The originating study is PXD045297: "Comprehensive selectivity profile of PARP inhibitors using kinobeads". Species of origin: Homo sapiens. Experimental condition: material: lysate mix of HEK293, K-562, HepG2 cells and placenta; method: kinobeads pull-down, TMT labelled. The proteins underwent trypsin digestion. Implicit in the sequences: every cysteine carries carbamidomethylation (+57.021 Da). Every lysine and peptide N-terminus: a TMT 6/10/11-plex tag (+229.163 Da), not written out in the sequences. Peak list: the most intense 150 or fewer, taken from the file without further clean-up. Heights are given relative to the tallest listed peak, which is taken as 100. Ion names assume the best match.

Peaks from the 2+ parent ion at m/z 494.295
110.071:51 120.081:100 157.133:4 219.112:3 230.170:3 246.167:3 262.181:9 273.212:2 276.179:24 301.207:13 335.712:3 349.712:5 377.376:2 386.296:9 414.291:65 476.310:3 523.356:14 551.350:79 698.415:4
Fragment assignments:
ion	m/z
Imm-H	110.071
Imm-F	120.081
internal-FA	219.112
whole tag	230.170
a1	273.212
b1	301.207
b4++	349.712
a2	386.296
b2	414.291
a3	523.356
b3	551.350
b4	698.415
Peptide: ALHFAIS
Est. probability: 0.80
Other contenders: none of these [0.20]